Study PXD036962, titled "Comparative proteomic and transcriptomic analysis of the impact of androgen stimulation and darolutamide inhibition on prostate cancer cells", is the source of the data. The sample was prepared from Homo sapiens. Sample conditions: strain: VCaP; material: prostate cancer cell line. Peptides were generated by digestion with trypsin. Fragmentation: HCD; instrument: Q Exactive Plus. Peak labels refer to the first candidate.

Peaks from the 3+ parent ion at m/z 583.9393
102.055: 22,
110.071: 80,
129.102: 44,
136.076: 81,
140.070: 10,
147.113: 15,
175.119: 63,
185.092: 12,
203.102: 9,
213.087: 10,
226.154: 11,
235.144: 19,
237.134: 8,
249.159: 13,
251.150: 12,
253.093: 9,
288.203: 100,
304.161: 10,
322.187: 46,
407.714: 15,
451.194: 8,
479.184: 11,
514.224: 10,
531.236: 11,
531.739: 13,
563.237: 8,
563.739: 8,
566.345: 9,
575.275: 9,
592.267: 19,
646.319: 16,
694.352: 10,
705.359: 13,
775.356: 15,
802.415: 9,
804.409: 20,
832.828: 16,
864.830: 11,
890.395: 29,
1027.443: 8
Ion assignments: y1 +R = 175.119, y2 +L = 288.203, y5 +NED = 646.319, y6 +E = 775.356, y8 +HD = 1027.443, y8++ = 514.224, b2-H2O = 213.087, b4-H2O = 479.184, b5-H2O = 592.267, b6-H2O = 705.359, a1 = 102.055, a2 = 203.102, int HL = 251.150, int HD = 253.093, Imm-H = 110.071
Peptide candidates:
1. ETEHLLHDENEDLR, probability 90%
Modifications: none | Chemical formula: C72H112N22O29 | Monoisotopic mass: 1748.7966 Da | Mass error: -0.3 ppm | Explained intensity: 47% | Bond coverage: 5 of 13 | Species: Homo sapiens | Neutral mass: 1748.796 Da | Order not shown by the fragments: E1-L6, H7-D8, N10-D12